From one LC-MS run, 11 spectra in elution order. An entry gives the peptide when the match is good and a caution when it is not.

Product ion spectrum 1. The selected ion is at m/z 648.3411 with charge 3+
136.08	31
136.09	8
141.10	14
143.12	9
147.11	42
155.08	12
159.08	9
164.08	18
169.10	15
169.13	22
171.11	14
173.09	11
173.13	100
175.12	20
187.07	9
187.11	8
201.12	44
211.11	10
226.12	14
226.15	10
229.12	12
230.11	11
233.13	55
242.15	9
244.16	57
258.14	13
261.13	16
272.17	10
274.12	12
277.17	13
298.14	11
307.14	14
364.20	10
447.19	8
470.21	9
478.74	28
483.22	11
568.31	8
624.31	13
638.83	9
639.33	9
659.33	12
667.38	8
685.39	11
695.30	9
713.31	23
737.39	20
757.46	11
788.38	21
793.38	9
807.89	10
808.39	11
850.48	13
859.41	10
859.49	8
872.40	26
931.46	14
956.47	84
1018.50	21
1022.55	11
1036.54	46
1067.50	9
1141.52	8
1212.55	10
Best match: LGLSAGSVATQPAETNAEPK as its M+2 isotope
Confidence: 90%
Residues the ladder does not order: L1-G2, L3-V8, A9-Q11, T15-A17
What each peak is: a2 = 143.12, y1 = 147.11, b2 = 171.11, y3^2 = 187.11, y2-18 = 226.15, y2 = 244.16, int(GLS) = 258.14, int(PAE) = 298.14, y9^2 = 478.74, b7-18 = 568.31, y6 = 659.33, b8-18 = 667.38, b8 = 685.39, y7 = 788.38, y8 = 859.41, y9 = 956.47, y10-17 = 1067.50

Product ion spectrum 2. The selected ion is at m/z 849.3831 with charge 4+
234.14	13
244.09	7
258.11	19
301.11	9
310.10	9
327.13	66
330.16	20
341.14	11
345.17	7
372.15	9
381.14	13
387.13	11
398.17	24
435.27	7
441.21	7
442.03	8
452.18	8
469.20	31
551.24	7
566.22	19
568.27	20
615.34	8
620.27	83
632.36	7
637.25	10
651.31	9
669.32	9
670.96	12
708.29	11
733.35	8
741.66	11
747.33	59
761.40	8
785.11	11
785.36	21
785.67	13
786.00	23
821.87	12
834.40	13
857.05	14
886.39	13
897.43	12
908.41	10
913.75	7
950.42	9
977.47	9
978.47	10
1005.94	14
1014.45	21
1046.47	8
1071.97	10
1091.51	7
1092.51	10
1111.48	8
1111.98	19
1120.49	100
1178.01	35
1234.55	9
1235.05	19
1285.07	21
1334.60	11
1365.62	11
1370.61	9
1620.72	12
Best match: EGAPNDAAVTLDPDQQEAHRDAEETLPC[+57.0215]ESK as its M+1 isotope
Confidence: 99%
Residues the ladder does not order: E1-A3, P4-N5, D6-A7, A18-E24, P27-E29, S30-K31
What each peak is: y2 = 234.14, int(DQ) = 244.09, b3 = 258.11, int(NDA) = 301.11, int(PND) = 327.13, int(TLD) = 330.16, int(PDQ) = 341.14, y3-18 = 345.17, int(DQQ) = 372.15, int(PC[+57.0215]E) = 387.13, int(APND) = 398.17, a5 = 441.21, b5-17 = 452.18, b5 = 469.20, b6-18 = 566.22, int(PNDAAV) = 568.27, y5 = 620.27, b7-18 = 637.25, b8-18 = 708.29, y6 = 733.35, y19^3 = 747.33, y20^3 = 785.67, y20^3 iso1 = 786.00, y14^2 = 821.87, y7 = 834.40, y22^3 = 857.05, y15^2 = 886.39, b10-18 = 908.41, y24^3 = 913.75, y16^2 = 950.42, y17-17^2 = 1005.94, y17^2 = 1014.45, y18^2 = 1071.97, y19-18^2 = 1111.48, y19-17^2 = 1111.98, y19^2 = 1120.49, y20^2 = 1178.01, y21^2 = 1234.55, y21^2 iso1 = 1235.05, y22^2 = 1285.07, y23^2 = 1334.60

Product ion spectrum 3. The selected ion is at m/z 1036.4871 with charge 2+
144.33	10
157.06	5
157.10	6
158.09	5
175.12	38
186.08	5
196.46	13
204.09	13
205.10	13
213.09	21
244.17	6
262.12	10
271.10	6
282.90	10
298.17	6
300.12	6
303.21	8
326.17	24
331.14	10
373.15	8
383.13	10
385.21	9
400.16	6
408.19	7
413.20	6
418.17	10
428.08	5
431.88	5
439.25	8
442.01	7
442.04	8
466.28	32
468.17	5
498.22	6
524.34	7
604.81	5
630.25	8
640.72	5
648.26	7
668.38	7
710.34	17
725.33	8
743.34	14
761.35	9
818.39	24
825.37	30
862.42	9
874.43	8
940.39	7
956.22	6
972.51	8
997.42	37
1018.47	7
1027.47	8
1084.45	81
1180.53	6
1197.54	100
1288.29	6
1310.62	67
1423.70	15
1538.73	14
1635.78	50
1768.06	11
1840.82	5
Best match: FGGSSPDIILSGDDEDYKR as its M+1 isotope
Confidence: 99%
Residues the ladder does not order: F1-G2, E15-D16
What each peak is: y1-17 = 158.09, y1 = 175.12, b2 = 205.10, int(PD) = 213.09, b3 = 262.12, int(SPD) = 300.12, y2 = 303.21, int(PDI) = 326.17, b4-18 = 331.14, int(SPDI) = 413.20, b5-18 = 418.17, int(PDII) = 439.25, y3 = 466.28, b7-18 = 630.25, b7 = 648.26, y5 = 710.34, b8-18 = 743.34, b8 = 761.35, y14^2 = 818.39, y6 = 825.37, b9 = 874.43, y7 = 940.39, y8 = 997.42, precursor-17^2 = 1027.47, y9 = 1084.45, y10 = 1197.54, y11 = 1310.62, y12 = 1423.70, y13 = 1538.73, y14 = 1635.78

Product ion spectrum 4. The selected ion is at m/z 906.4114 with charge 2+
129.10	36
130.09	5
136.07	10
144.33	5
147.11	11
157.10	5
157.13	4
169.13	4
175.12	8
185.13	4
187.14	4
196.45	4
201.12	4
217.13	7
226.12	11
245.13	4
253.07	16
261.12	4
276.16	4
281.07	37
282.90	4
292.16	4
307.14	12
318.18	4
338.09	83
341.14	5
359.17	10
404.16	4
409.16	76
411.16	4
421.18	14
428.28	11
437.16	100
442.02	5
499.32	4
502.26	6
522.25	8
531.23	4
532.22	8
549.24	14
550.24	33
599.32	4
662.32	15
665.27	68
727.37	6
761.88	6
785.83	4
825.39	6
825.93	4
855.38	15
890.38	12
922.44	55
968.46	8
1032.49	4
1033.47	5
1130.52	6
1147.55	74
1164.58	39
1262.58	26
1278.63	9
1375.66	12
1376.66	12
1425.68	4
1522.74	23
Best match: C[+39.9949]HGVIDPQPYLQNC[+57.0215]K
Confidence: 75%
What each peak is: y1-18 = 129.10, y1-17 = 130.09, imm Y = 136.07, y1 = 147.11, int(GV) = 157.10, int(PQ) = 226.12, a2 = 253.07, int(PY) = 261.12, b2 = 281.07, y2 = 307.14, b3 = 338.09, int(DPQ) = 341.14, y3-17 = 404.16, a4 = 409.16, y3 = 421.18, b4 = 437.16, int(QPYL) = 502.26, a5 = 522.25, y4-18 = 531.23, y4-17 = 532.22, y4 = 549.24, b5 = 550.24, int(PQPYL) = 599.32, y5 = 662.32, b6 = 665.27, int(PQPYLQ) = 727.37, y6 = 825.39, b8 = 890.38, y7 = 922.44, y8-17 = 1033.47, y9-17 = 1130.52, y9 = 1147.55, y10 = 1262.58, y11 = 1375.66, y11 iso1 = 1376.66

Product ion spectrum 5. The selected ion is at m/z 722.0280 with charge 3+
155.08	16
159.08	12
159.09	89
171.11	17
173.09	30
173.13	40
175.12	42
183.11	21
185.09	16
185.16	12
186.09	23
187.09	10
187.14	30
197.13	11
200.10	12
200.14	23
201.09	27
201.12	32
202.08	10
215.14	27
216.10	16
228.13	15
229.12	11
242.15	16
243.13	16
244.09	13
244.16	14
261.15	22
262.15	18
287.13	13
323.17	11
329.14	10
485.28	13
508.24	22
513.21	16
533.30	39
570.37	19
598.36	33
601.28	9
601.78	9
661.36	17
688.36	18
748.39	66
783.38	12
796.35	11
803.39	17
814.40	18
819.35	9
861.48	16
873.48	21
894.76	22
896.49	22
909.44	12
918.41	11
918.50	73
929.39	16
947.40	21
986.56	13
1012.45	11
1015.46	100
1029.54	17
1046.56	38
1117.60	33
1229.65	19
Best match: QVGMGGMTGQVAQGLSQGTISR as its M+1 isotope
Confidence: 99%
Residues the ladder does not order: Q1-V2, G3-G9, G18-I20
What each peak is: y1 = 175.12, a2 = 200.14, b2 = 228.13, y2 = 262.15, int(TGQ) = 287.13, b6-17 = 513.21, y5 = 533.30, y6 = 661.36, y7 = 748.39, b9 = 819.35, y8 = 861.48, y9 = 918.50, b10-18 = 929.39, b10 = 947.40, y10-17 = 1029.54, y10 = 1046.56, y11 = 1117.60

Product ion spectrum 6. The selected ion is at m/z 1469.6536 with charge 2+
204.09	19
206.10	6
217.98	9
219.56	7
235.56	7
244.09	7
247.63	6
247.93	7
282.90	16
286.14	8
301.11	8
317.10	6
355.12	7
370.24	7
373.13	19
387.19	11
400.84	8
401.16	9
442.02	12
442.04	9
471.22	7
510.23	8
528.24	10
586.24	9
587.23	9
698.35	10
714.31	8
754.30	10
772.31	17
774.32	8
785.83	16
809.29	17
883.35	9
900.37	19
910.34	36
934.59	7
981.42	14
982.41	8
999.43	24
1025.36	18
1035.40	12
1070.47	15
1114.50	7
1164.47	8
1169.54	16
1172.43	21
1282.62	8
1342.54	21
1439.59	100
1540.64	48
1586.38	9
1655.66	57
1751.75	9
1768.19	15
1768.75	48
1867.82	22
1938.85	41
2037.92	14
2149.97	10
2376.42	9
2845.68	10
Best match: ADGEVDGQQVAVIDTPGLFDTC[+57.0215]EDEEK as its M+1 isotope
Confidence: 99%
Residues the ladder does not order: A1-G3, V5-D6, G7-Q8, G17-L18, C22-K27
What each peak is: b3 = 244.09, int(GEV) = 286.14, int(DGQ) = 301.11, b4-18 = 355.12, b4 = 373.13, y3-18 = 387.19, int(DGEV) = 401.16, b6 = 587.23, b8-18 = 754.30, b8 = 772.31, y6 = 809.29, b9 = 900.37, y7 = 910.34, b10-18 = 981.42, b10-17 = 982.41, b10 = 999.43, y8 = 1025.36, b11 = 1070.47, b12 = 1169.54, y9 = 1172.43, b13 = 1282.62, y11 = 1342.54, y12 = 1439.59, y13 = 1540.64, y14 = 1655.66, y15 = 1768.75, y16 = 1867.82, y17 = 1938.85, y18 = 2037.92

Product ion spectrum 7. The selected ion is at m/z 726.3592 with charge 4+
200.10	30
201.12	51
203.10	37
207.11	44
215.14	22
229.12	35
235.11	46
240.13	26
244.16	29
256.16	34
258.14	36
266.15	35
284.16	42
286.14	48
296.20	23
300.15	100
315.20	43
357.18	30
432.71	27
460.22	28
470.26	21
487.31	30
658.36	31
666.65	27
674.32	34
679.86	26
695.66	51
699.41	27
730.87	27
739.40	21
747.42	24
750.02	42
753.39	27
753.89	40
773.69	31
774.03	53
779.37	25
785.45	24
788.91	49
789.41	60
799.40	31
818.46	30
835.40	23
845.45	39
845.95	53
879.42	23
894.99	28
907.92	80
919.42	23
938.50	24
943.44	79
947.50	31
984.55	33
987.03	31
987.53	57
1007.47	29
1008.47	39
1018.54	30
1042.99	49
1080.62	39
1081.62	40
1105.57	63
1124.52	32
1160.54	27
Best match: LGEVALAYAQAGC[+57.0215]HIIAPSDMMDGRVR as its M+1 isotope
Confidence: 99%
Residues the ladder does not order: L1-E3, V4-A5, I16-D20, M21-D23, G24-R27
What each peak is: y4^2 = 244.16, int(ALA) = 256.16, int(GEV) = 286.14, b3 = 300.15, int(GEVA) = 357.18, y7^2 = 432.71, b5 = 470.26, y4 = 487.31, y12^2 = 674.32, y19^3 = 695.66, y13^2 = 730.87, y20^3 = 750.02, y21^3 = 773.69, y21^3 iso1 = 774.03, y14^2 = 799.40, y15^2 = 879.42, y16^2 = 907.92, y17^2 = 943.44, y18^2 = 1007.47, y19^2 = 1042.99, y20^2 = 1124.52

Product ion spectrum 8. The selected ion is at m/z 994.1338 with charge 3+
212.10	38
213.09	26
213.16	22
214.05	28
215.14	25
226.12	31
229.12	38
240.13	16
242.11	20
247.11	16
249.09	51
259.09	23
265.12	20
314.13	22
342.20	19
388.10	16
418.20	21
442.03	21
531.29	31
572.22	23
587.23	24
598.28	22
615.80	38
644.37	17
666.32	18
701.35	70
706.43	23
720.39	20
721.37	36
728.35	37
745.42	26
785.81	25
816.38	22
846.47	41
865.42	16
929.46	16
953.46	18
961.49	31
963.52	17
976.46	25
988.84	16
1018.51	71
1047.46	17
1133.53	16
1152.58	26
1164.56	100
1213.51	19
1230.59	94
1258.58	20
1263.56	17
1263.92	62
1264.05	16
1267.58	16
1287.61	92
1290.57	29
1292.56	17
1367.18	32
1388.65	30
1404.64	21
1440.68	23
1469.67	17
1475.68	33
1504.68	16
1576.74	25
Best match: LSKLEC[+57.0215]DWEEITSTGPDGDTTILQDR as its M+1 isotope
Confidence: 99%
Residues the ladder does not order: L1-E10, Q24-R26
What each peak is: y3 = 418.20, y4 = 531.29, int(PDGDTT) = 587.23, y11^2 = 615.80, y5 = 644.37, y6 = 745.42, y7 = 846.47, y8 = 961.49, y9 = 1018.51, y10 = 1133.53, y11 = 1230.59, y12 = 1287.61, b10 = 1290.57, y13 = 1388.65, y14 = 1475.68, b12 = 1504.68, y15 = 1576.74

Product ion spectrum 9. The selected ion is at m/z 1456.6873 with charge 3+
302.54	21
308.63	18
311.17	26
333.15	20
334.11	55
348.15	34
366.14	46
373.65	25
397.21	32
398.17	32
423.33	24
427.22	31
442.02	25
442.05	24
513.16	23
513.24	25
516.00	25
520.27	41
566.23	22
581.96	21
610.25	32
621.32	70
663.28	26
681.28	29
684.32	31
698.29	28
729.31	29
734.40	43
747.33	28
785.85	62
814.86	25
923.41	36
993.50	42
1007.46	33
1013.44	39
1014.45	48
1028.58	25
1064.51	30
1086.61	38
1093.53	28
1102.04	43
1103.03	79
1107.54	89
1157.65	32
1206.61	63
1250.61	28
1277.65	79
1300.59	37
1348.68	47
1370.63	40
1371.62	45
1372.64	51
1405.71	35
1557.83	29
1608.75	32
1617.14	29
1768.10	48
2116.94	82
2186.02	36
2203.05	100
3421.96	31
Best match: EADFFAELTQPANDWNMALPSELEQNGAAVNMQLTNSTAK as its M+1 isotope
Confidence: 45%
Competing matches: EADFFAELTQPANDWN[+0.9840]MALPSELEQNGAAVNMQLTNSTAK 20%; EADFFAELTQPAN[+0.9840]DWNMALPSELEQNGAAVNMQLTNSTAK 20%
Either deamidation, or the instrument picked a heavier isotope.
What each peak is (top candidate): int(FAE) = 348.15, int(PAND) = 398.17, int(LPSE) = 427.22, y5 = 520.27, b5 = 610.25, y6 = 621.32, b6-18 = 663.28, b6 = 681.28, int(PSELEQ) = 684.32, int(PANDWN) = 698.29, y7 = 734.40, b8 = 923.41, y9 = 993.50, y21-17^2 = 1093.53, y21^2 = 1102.04, y10 = 1107.54, y11 = 1206.61, y24-18^2 = 1250.61, y12 = 1277.65, y13 = 1348.68, y14 = 1405.71, y21-17 = 2186.02, y21 = 2203.05

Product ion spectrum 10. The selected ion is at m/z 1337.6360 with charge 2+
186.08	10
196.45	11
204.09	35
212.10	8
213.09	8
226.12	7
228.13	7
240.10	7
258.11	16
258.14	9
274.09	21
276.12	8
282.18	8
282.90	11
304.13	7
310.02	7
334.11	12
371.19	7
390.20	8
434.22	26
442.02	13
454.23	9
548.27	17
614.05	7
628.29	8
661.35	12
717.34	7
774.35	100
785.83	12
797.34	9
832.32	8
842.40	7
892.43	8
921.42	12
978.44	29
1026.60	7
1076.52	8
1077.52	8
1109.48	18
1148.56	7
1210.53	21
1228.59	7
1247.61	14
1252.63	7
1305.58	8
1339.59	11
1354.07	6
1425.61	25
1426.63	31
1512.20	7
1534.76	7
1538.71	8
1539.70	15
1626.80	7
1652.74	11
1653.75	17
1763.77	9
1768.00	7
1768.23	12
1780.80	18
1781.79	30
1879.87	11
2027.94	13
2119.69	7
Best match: SSTLQEFVQNLSQTMGFPQDQMR as its M+2 isotope
Confidence: 99%
Residues the ladder does not order: S1-T3, L4-F7, S12-Q13, P18-D20, Q21-R23
What each peak is: int(PQ) = 226.12, int(VQ) = 228.13, b3-18 = 258.11, b3 = 276.12, b4-18 = 371.19, y3 = 434.22, b6-18 = 628.29, y6 = 774.35, b8 = 892.43, y7 = 921.42, y8 = 978.44, y9 = 1109.48, y10 = 1210.53, b11 = 1247.61, y12 = 1425.61, y12 iso1 = 1426.63, y13 = 1538.71, y14 = 1652.74, y14 iso1 = 1653.75, y15-17 = 1763.77, y15 = 1780.80, y15 iso1 = 1781.79, y16 = 1879.87

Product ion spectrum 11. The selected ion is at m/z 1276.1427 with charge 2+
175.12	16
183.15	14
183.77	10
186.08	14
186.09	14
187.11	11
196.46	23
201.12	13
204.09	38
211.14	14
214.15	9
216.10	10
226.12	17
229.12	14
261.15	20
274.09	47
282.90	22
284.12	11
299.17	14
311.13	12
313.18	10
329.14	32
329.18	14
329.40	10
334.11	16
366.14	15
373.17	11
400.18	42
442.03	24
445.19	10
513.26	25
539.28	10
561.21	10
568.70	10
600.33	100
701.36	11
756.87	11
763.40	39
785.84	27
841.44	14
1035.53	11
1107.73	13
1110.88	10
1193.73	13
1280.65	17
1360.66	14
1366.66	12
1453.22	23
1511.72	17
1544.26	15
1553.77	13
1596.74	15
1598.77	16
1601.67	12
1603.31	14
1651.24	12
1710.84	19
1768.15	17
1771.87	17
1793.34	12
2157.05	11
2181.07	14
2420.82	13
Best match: DVNALSQILTDTC[+57.0215]AALTYPLENK as its M+1 isotope
Confidence: 90%
Residues the ladder does not order: D1-N3, S6-I8, T10-T17, P19-E21, N22-K23
What each peak is: a2 = 187.11, y2 = 261.15, int(NAL) = 299.17, b3-18 = 311.13, b3 = 329.14, int(LSQ) = 329.18, y3-17 = 373.17, b4 = 400.18, b5 = 513.26, y5 = 600.33, y6 = 763.40, b8 = 841.44, y14 = 1596.74

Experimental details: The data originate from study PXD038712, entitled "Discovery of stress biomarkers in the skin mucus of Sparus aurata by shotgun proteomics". The sample was prepared from Sparus aurata. The sample: material: skin mucus; treatment: hypoxia. The proteins had been digested by trypsin. Mass spectrometer used: Q Exactive.